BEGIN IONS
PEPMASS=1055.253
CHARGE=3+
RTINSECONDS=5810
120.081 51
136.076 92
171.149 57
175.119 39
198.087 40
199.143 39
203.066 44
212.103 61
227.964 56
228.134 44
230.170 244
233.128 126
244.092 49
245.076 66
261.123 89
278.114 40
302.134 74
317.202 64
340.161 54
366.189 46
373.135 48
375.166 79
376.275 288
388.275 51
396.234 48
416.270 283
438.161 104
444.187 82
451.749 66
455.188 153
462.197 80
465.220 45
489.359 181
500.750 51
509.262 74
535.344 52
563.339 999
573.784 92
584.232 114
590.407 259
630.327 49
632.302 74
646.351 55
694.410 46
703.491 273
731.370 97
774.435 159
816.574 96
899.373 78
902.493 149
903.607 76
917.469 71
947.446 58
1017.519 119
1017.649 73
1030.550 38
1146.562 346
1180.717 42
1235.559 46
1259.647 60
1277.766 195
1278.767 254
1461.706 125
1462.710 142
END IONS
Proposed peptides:
#1 [+229.1629]-SVFPNQDEISDVVVQPYNSILTLK[+229.1629]: near certain
Elemental formula: C138[13C]8H233N31[15N]2O44
Intensity explained: 82%
Cleavages seen: 18 of 23
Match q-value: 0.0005
Protein match: Tubulin gamma-2 chain (gammaTub37C, P42271)
Species: Drosophila melanogaster
Observed mass: 3162.737 Da
Peak labels:
376.275 y1
489.359 y2
590.407 y3
703.491 y4
816.574 y5
903.607 y6
1017.649 y7
1180.717 y8
1277.766 y9
317.202 b1
416.270 b2
563.339 b3
774.435 b5
902.493 b6
1017.519 b7
1146.562 b8
1259.647 b9
1461.706 b11
694.410 y10-H2O^2
388.275 a2
535.344 a3
171.149 VV-CO internal
199.143 VV internal
203.066 SD internal
212.103 PN internal
228.134 VQ internal
233.128 PY-CO internal
244.092 QD internal
245.076 DE internal
261.123 PY internal
278.114 YN internal
302.134 SDV internal
340.161 PNQ internal
373.135 QDE internal
375.166 PYN internal
455.188 PNQD internal
462.197 PYNS internal
584.232 PNQDE internal
120.081 immonium F
136.076 immonium Y
230.170 whole tag
1278.767 y9 M+1
1462.710 b11 M+1

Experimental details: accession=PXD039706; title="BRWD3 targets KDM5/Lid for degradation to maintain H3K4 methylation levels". Source organism: Drosophila melanogaster. Recorded for this sample: material: embryos; time: 18-24 h after egg laying; extract: anti-HA immunoprecipitation; mixed conditions: BRWD3-HA IP and Oregon-R control IP, 3 replicates each. Proteins were proteolysed with trypsin. Measured on Orbitrap Fusion (HCD).